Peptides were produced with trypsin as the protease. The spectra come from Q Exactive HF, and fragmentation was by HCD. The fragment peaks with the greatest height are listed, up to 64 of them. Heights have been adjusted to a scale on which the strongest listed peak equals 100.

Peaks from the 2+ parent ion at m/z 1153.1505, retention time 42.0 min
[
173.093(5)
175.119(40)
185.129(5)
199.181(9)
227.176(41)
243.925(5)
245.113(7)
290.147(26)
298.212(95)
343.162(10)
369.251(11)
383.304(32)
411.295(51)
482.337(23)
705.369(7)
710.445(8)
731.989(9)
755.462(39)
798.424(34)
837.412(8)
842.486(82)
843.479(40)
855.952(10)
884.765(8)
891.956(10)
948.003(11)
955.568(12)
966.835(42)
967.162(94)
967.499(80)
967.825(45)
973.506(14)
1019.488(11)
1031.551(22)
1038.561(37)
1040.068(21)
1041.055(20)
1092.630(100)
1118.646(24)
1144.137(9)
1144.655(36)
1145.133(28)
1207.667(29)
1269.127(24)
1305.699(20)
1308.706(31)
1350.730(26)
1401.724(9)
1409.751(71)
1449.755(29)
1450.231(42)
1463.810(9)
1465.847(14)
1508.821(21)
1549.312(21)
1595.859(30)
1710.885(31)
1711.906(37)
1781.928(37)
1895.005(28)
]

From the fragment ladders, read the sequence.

Converting the precursor at m/z 1153.1505 (2+) to neutral mass gives 2304.286 Da.

y ladder, starting at 19.018 for water plus a proton, read from the C-terminus:
y1 175.119: +156.101 = R
y(n) 755.462: +580.343 = a gap (residues unknown)
y(n) 842.486: +87.024 = S
y(n) 955.568: +113.082 = L/I
y(n) 1092.630: +137.062 = H
y(n) 1207.667: +115.037 = D
y(n) 1308.706: +101.039 = T
y(n) 1409.751: +101.045 = T
y(n) 1508.821: +99.070 = V
y(n) 1595.859: +87.038 = S
y(n) 1710.885: +115.026 = D
y(n) 1781.928: +71.043 = A
y(n) 1895.005: +113.077 = L/I
From: last y ion; to: whole peptide (MH+); difference: 410.29 = a gap (residues unknown)

b series, N-terminal residue first, counted from a proton (1.007):
b2 227.176: +226.169 = a gap consistent with L/I + L/I
b3 298.212: +71.036 = A
b4 411.295: +113.083 = L/I
b(n) 710.445: +299.150 = maybe L/I + W; order not shown
b(n) 1350.730: +640.285 = a gap (residues unknown)
b(n) 1463.810: +113.080 = L/I

Reading, N- to C-terminus: (226.169 Da)ALLADSVTTDHLS(580.343 Da)R (unresolved stretches are given as masses). Read L as L or I.

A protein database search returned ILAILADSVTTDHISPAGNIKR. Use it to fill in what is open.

The gap of 226.169 is IL, calculated 226.168.
The gap of 580.343 is PAGNIK, calculated 580.333.
Peptide mass: 2304.280 Da (calculated).

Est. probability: 99%
Ions assigned:
175.119 y(1)
185.129 int LA
199.181 a(2)
227.176 b(2)
298.212 b(3)
369.251 int AILA
383.304 a(4)
411.295 b(4)
705.369 y(13)++
710.445 b(7)
755.462 y(7)
798.424 y(15)++
842.486 y(8)
855.952 y(16)++
948.003 y(18)++
955.568 y(9)
1031.551 y(20)-NH3++
1040.068 y(20)++
1092.630 y(10)
1144.137 precursor-H2O++
1207.667 y(11)
1308.706 y(12)
1350.730 b(13)
1409.751 y(13)
1463.810 b(14)
1508.821 y(14)
1595.859 y(15)
1710.885 y(16)
1781.928 y(17)
1895.005 y(18)